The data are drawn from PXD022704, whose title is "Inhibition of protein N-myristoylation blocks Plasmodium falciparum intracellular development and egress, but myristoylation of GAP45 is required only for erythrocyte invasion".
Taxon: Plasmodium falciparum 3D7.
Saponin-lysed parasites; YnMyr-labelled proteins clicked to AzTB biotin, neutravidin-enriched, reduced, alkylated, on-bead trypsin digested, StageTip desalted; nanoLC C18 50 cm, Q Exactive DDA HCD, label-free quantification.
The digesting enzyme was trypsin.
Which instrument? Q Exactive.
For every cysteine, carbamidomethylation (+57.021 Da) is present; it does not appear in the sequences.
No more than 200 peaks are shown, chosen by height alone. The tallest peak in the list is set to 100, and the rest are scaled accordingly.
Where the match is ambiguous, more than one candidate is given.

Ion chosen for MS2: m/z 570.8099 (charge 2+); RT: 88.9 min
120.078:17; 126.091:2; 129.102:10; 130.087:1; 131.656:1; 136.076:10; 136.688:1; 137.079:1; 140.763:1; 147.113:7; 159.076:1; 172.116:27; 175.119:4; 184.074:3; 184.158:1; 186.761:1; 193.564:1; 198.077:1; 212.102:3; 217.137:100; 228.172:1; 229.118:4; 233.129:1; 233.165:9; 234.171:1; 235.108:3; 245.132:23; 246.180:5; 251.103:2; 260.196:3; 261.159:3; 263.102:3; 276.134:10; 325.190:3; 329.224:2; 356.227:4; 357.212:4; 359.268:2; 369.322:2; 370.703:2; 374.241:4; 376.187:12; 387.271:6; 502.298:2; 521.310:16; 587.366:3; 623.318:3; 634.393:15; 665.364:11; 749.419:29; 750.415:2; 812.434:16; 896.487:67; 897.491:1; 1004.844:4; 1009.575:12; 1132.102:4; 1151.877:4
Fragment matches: 147.113 -> y1, 246.180 -> y2, 374.241 -> y3, 521.310 -> y4, 261.159 -> y4++, 634.393 -> y5, 749.419 -> y6, 896.487 -> y7, 1009.575 -> y8, 245.132 -> b2, 129.102 -> y1-H2O, 130.087 -> y1-NH3, 228.172 -> y2-H2O, 356.227 -> y3-H2O, 357.212 -> y3-NH3, 217.137 -> a2, 229.118 -> DI internal, 235.108 -> FD-CO internal, 263.102 -> FD internal, 276.134 -> FQ internal, 376.187 -> LFD internal, 897.491 -> y7 M+1
Peptide: MLFDIFQVK
Conf.: confident
Other possibilities: none found
Modified residues: none
Intensity explained: 68%
Bond coverage: 8 of 8
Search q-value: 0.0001
Source protein: Copper transport protein (PF3D7_1421900, Q8ILN2)
Location: 53-61
Species: Plasmodium falciparum
Precursor neutral mass: 1139.605 Da